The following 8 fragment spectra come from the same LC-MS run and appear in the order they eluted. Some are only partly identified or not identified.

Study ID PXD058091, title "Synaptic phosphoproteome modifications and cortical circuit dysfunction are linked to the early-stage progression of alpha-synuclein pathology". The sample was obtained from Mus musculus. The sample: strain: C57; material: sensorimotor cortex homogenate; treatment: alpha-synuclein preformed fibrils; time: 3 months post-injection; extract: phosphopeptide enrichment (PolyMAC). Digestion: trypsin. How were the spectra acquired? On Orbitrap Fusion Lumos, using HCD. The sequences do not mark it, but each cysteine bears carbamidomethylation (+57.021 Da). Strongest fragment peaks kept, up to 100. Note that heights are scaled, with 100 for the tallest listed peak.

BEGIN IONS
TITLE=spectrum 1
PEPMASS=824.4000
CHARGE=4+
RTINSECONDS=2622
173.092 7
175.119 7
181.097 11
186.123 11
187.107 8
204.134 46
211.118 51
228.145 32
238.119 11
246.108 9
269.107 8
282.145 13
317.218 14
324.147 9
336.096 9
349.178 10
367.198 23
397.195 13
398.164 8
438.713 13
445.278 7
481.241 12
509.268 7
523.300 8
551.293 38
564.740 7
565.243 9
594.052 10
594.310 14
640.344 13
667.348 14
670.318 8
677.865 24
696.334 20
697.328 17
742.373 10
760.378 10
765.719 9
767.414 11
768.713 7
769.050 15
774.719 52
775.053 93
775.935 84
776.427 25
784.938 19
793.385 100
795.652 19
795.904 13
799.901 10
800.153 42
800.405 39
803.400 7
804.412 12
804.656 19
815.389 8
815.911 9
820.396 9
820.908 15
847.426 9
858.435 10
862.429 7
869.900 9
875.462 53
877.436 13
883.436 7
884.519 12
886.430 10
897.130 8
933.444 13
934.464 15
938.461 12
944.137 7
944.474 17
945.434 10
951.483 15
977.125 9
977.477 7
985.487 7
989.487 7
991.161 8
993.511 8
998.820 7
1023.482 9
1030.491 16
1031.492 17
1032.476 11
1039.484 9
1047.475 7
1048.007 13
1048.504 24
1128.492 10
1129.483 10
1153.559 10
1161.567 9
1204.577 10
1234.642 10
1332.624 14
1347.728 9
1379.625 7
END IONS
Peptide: ARPPEPRPPSTPAPPVRDSCSS[Phospho]PPSLNYGK - 75%; ARPPEPRPPSTPAPPVRDSCS[Phospho]SPPSLNYGK - 10%
The fragments leave the site open.
Fragment ions for the leading candidate: 204.134 y2, 367.198 y3, 481.241 y4, 875.462 y8, 1129.483 y10, 565.243 y10++, 228.145 b2, 551.293 b5, 677.865 b13++, 640.344 b18+++, 186.123 y2-H2O, 187.107 y2-NH3, 858.435 y8-NH3, 944.474 y9-H3PO4, 211.118 b2-NH3, 1161.567 b22-H3PO4++, 523.300 a5, 799.901 parent-H3PO4++++, 282.145 int(PPS), 509.268 int(PPSLN)

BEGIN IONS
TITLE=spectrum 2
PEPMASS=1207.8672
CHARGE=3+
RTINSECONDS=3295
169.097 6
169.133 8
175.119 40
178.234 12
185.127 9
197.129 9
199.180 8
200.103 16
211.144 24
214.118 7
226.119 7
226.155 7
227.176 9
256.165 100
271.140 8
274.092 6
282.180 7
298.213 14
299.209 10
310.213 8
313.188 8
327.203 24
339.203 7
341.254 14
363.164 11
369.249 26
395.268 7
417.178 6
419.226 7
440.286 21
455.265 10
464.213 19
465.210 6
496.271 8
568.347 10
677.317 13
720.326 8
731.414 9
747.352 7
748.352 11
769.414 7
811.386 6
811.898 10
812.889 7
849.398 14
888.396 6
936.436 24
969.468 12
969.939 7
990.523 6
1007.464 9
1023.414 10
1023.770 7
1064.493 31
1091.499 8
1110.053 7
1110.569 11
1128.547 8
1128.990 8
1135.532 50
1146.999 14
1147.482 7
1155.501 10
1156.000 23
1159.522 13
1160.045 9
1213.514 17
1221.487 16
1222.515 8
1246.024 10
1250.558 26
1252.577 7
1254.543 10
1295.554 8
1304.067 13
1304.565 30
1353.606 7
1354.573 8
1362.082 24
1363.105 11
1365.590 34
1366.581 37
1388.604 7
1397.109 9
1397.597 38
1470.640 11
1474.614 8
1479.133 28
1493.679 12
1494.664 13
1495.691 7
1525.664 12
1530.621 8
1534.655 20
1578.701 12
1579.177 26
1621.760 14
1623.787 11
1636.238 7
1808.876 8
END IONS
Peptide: AALLAQYADVT[Phospho]DEEDEADKKDDAGASTANVSSDR - 99%
Molecular formula: C144H230N41O66P; Matched intensity: 48%
Fragment ions: 175.119 y1, 464.213 y4, 677.317 y6, 748.352 y7, 849.398 y8, 936.436 y9, 1007.464 y10, 1064.493 y11, 1135.532 y12, 1250.558 y13, 1365.590 y14, 1493.679 y15, 747.352 y15++, 1621.760 y16, 811.386 y16++, 1155.501 y22++, 256.165 b3, 369.249 b4, 440.286 b5, 568.347 b6, 731.414 b7, 1128.990 b20++, 1146.999 y22-NH3++, 1254.543 y24-H3PO4++, 1304.067 y25-H3PO4++, 1397.109 y27-H3PO4++, 1295.554 b12-NH3, 1388.604 b27-H3PO4++, 341.254 a4, 200.103 int(AGA), 298.213 int(ALL), 313.188 int(LAQ), 363.164 int(AQY), 1156.000 y22++ 13C, 1304.565 y25-H3PO4++ 13C

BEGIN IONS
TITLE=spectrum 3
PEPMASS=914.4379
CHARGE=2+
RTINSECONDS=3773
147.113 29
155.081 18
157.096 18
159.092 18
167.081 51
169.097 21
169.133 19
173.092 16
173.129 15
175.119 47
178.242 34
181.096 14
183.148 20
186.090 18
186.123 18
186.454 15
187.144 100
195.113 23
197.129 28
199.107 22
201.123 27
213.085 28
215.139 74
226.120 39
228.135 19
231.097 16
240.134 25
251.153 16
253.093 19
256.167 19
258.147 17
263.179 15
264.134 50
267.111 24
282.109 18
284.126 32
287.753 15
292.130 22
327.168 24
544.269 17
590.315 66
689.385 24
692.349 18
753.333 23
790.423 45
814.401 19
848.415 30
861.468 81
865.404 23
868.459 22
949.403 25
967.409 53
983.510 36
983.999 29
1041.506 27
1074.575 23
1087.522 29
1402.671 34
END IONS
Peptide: TLLGS[Phospho]SDNVATVSNIEK - 70%; TLLGSS[Phospho]DNVATVSNIEK - 30%
The fragments leave the site open.
Fragment ions for the leading candidate: 147.113 y1, 590.315 y5, 689.385 y6, 790.423 y7, 861.468 y8, 1074.575 y10, 215.139 b2, 967.409 b9, 258.147 y2-H2O, 1402.671 y14-H3PO4, 197.129 b2-H2O, 949.403 b9-H2O, 1041.506 b11-H3PO4, 187.144 a2

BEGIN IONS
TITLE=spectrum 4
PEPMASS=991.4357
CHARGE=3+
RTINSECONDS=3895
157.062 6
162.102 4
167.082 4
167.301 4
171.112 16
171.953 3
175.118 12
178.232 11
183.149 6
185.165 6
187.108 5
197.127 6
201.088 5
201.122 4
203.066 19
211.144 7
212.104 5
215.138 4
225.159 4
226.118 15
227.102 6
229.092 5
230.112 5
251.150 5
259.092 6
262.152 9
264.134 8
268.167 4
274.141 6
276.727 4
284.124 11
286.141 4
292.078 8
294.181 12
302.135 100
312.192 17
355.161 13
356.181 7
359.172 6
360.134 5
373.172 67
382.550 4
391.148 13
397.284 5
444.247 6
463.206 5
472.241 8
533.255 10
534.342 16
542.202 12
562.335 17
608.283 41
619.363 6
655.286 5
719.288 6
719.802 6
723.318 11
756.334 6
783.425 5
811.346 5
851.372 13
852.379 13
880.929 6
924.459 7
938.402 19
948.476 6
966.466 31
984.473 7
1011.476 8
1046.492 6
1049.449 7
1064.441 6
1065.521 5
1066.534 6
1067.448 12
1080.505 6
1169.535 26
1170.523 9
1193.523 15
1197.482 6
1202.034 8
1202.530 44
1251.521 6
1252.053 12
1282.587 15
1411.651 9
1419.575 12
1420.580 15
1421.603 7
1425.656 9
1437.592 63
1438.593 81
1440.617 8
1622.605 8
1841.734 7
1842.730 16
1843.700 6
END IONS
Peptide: SDVAVPLTLHGYS[Phospho]DPGSEESGADCSVSR - 80%; SDVAVPLT[Phospho]LHGYSDPGSEESGADCSVSR - 5%
The fragments leave the site open.
Fragment ions for the leading candidate: 175.118 y1, 262.152 y2, 608.283 y5, 851.372 y8, 938.402 y9, 1067.448 y10, 1437.592 y14, 203.066 b2, 302.135 b3, 373.172 b4, 472.241 b5, 783.425 b8, 1419.575 y14-H2O, 1841.734 y18-H3PO4, 1202.034 y23-H3PO4++, 284.124 b3-H2O, 355.161 b4-H2O, 274.141 a3, 444.247 a5, 268.167 int(AVP), 286.141 int(DVA), 294.181 int(PLT-H2O), 312.192 int(PLT), 562.335 int(PLTLH), 852.379 y8 13C, 1420.580 y14-H2O 13C, 1438.593 y14 13C

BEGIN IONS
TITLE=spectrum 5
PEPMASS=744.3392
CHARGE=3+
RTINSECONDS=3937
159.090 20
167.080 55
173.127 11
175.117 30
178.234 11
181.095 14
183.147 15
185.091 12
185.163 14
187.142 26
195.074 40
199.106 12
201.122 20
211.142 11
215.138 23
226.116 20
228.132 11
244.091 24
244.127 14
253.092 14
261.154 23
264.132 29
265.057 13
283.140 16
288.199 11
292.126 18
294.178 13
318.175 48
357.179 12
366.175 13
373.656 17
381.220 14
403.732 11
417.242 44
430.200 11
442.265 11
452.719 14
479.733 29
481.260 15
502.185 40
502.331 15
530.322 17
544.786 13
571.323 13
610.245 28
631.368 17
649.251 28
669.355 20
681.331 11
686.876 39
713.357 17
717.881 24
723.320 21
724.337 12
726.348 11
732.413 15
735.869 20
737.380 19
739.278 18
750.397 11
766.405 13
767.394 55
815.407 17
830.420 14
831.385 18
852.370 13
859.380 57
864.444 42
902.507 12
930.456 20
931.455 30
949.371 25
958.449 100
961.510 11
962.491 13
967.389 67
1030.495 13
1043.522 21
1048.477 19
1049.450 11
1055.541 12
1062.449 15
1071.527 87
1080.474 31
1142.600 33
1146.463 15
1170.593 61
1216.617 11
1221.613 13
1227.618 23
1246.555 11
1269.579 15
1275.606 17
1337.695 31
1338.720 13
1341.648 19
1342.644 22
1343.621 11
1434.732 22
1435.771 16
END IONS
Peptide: WEIAAAAAETAPTSTY[Phospho]SSPAR - 50%; WEIAAAAAETAPTSTYSS[Phospho]PAR - 20%; WEIAAAAAETAPTSTYS[Phospho]SPAR - 10%
The fragments leave the site open.
Fragment ions for the leading candidate: 175.117 y1, 1049.450 y9, 1146.463 y10, 958.449 y19++, 713.357 b7, 159.090 W immonium

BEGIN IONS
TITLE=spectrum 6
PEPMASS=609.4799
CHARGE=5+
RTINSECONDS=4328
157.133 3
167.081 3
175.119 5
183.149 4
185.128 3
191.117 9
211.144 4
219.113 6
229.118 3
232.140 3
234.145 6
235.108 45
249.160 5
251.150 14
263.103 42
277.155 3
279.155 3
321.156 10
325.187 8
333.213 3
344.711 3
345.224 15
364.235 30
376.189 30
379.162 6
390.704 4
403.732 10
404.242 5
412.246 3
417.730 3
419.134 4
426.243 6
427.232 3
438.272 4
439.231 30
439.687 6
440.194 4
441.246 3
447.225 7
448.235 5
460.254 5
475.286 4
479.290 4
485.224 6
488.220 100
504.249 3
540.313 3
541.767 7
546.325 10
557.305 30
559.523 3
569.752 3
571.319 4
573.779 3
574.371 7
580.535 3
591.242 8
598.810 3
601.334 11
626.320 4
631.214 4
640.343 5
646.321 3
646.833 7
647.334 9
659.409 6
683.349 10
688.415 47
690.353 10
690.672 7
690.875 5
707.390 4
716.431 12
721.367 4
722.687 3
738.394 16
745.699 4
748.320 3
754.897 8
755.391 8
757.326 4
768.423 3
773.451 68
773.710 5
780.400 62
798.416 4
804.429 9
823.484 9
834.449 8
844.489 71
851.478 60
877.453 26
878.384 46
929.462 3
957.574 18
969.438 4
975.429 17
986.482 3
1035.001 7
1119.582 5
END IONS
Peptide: DFYLATS[Phospho]PPDSFLDDHHLTRPHPER - 45%; DFY[Phospho]LATSPPDSFLDDHHLTRPHPER - 30%; DFYLAT[Phospho]SPPDSFLDDHHLTRPHPER - 10%
The fragments leave the site open.
Fragment ions for the leading candidate: 175.119 y1, 640.343 y10++, 427.232 y10+++, 986.482 y16++, 1035.001 y17++, 722.687 y18+++, 263.103 b2, 235.108 a2

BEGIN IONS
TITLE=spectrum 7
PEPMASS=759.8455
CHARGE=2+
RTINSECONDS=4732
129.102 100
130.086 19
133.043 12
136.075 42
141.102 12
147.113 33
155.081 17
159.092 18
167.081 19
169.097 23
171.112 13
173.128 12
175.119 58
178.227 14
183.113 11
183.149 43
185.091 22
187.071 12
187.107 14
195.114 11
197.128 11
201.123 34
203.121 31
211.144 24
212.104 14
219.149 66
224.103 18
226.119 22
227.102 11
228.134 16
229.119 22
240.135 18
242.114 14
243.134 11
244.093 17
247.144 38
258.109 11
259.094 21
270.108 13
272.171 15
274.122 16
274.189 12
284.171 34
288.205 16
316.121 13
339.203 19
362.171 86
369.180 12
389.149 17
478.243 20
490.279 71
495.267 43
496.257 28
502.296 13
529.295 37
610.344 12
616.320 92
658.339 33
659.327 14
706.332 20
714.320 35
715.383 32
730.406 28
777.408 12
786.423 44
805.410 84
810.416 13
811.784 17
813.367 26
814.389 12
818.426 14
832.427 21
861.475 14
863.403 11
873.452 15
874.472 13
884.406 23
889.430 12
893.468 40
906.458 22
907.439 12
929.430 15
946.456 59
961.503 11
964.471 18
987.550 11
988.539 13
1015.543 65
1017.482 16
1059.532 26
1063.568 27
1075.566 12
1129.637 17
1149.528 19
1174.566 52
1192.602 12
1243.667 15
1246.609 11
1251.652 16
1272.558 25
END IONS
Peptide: FVDLCAVGS[Phospho]PFAR - 99%
Molecular formula: C65H100N17O21PS; Matched intensity: 29%
Fragment ions: 175.119 y1, 490.279 y4, 813.367 y7, 884.406 y8, 1272.558 y11, 247.144 b2, 362.171 b3, 616.320 y6-H3PO4, 715.383 y7-H3PO4, 786.423 y8-H3PO4, 946.456 y9-H3PO4, 1174.566 y11-H3PO4, 219.149 a2, 228.134 int(AVG), 389.149 int(DLC), 133.043 C(cam) immonium

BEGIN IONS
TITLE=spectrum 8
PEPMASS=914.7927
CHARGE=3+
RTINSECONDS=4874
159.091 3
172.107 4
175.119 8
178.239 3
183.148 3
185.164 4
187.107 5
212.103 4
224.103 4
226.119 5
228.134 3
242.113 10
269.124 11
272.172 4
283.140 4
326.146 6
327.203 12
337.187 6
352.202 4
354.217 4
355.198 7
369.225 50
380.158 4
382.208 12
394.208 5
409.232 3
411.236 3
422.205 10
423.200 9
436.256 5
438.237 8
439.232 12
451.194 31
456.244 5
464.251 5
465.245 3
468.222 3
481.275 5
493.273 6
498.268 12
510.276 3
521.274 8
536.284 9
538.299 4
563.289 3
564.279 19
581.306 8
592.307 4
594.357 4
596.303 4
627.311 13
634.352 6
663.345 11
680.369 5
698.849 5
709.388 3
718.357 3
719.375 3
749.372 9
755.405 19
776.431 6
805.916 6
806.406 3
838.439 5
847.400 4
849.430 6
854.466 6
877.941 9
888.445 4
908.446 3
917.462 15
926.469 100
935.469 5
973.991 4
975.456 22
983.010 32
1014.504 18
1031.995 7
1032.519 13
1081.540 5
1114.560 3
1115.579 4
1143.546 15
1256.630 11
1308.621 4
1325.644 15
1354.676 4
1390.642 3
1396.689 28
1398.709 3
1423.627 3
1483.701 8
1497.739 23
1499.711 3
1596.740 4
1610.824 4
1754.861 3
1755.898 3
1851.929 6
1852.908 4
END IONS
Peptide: AAGPGNLVLPGSLTAS[Phospho]LECVKEEPPR - 99%
Molecular formula: C115H193N32O41PS; Matched intensity: 72%
Fragment ions: 175.119 y1, 272.172 y2, 369.225 y3, 498.268 y4, 627.311 y5, 755.405 y6, 854.466 y7, 1014.504 y8, 1143.546 y9, 1256.630 y10, 1423.627 y11, 975.456 y17++, 1031.995 y18++, 1081.540 y19++, 468.222 b6, 581.306 b7, 680.369 b8, 352.202 y3-NH3, 1325.644 y11-H3PO4, 1396.689 y12-H3PO4, 698.849 y12-H3PO4++, 1497.739 y13-H3PO4, 749.372 y13-H3PO4++, 1610.824 y14-H3PO4, 805.916 y14-H3PO4++, 849.430 y15-H3PO4++, 1754.861 y16-H3PO4, 877.941 y16-H3PO4++, 1851.929 y17-H3PO4, 926.469 y17-H3PO4++, 983.010 y18-H3PO4++, 451.194 b6-NH3, 563.289 b7-H2O, 564.279 b7-NH3, 663.345 b8-NH3, 776.431 b9-NH3, 172.107 a3, 212.103 int(GPG), 224.103 int(PGS-H2O), 226.119 int(AGP), 228.134 int(NL), 242.113 int(PGS), 269.124 int(PGN), 283.140 int(AGPG), 326.146 int(GPGN), 327.203 int(NLV), 355.198 int(LPGS), 382.208 int(PGNL), 456.244 int(PGSLT), 481.275 int(PGNLV), 594.357 int(PGNLVL)